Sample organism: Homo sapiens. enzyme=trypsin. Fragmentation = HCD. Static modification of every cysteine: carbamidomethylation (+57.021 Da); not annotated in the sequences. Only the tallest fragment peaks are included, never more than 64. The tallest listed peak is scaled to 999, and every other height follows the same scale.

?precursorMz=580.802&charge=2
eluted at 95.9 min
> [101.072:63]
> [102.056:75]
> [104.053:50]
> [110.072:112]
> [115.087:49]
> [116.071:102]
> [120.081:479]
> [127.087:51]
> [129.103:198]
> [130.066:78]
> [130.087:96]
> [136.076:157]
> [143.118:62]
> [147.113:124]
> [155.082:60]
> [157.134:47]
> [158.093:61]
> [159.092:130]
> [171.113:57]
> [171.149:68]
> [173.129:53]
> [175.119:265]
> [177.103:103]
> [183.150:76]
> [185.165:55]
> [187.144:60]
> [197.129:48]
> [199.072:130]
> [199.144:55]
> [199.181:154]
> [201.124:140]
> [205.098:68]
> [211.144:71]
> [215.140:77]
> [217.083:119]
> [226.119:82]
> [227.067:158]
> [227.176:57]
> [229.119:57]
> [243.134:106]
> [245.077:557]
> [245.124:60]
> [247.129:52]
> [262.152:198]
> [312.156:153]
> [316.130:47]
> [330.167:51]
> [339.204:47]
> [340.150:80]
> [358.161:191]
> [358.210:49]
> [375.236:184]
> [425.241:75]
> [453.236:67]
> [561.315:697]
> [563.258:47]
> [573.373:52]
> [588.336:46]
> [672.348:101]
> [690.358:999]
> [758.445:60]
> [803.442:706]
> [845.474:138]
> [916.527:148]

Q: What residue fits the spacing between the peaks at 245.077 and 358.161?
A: Gap of 113.084 observed, consistent with residue mass 113.084 for leucine or isoleucine (L/I).

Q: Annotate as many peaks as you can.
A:
690.358  y5
803.442  y6
561.315  y4
245.077  b2
175.119  y1
262.152  y2
358.161  b3
375.236  y3
227.067  b2-H2O
199.181  internal II-CO
916.527  y7
201.124  internal LS
159.092  imm W
217.083  a2
243.134  internal IE
672.348  y5-H2O
340.150  b3-H2O
215.140  internal IE-CO
102.056  a1
453.236  b4-H2O
158.093  y1-NH3
245.124  y2-NH3
229.119  internal DI
227.176  internal II
173.129  internal LS-CO
330.167  a3
358.210  y3-NH3
316.130  internal EW

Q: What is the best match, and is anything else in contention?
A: EDIIEWLSR
Confidence in the match: high, 99%
Not ruled out: none

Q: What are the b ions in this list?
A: b2 and b3.

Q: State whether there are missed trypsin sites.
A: Zero.